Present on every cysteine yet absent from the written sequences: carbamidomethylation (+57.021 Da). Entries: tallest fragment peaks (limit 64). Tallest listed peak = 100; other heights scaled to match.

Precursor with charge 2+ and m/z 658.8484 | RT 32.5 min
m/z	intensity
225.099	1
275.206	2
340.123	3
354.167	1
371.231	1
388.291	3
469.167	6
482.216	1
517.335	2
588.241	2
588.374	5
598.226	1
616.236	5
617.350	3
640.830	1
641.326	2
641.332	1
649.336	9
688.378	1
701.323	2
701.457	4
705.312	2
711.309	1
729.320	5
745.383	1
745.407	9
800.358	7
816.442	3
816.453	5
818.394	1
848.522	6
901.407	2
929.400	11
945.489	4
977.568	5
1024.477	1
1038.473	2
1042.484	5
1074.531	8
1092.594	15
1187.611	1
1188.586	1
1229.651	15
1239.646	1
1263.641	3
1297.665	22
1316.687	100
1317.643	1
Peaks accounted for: y(2) +KK 275.206, y(3) +L 388.291, y(4) +E 517.335, y(5) +A 588.374, y(6) +L 701.457, y(7) +F 848.522, y(8) +E 977.568, y(9) +D 1092.594, y(10) +H 1229.651, b(2) +SH 225.099, b(3) +D 340.123, b(4) +E 469.167, b(5) +F 616.236, b(6) +L 729.320, b(7) +A 800.358, b(8) +E 929.400, b(9) +L 1042.484, b(5)-H2O 598.226, b(6)-H2O 711.309, b(9)-H2O 1024.477, a(5) 588.241, a(6) 701.323, a(8) 901.407, precursor 1316.687, int(ELK) 371.231
Shortlist:
1. SHDEFLAELKK (confidence 99%)
Molecular formula: C59H93N15O19
Calculated mass: 1315.6772 Da
Backbone bonds with an ion: 9 of 10
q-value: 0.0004
Protein: Trigger factor (D1631_06480, A0A3M7LB21)
Position in protein: 434-444
Organism: Chryseobacterium nematophagum
Observed mass: 1315.682 Da
Termini: one end was not made by the enzyme
Order taken from the database: none

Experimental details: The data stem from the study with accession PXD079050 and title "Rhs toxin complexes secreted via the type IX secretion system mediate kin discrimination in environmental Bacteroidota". This one is from Chryseobacterium nematophagum. Recorded for this sample: material: culture supernatant (secreted proteins); time: overnight culture; extract: TCA precipitation. Protease: trypsin. Instrument = timsTOF HT.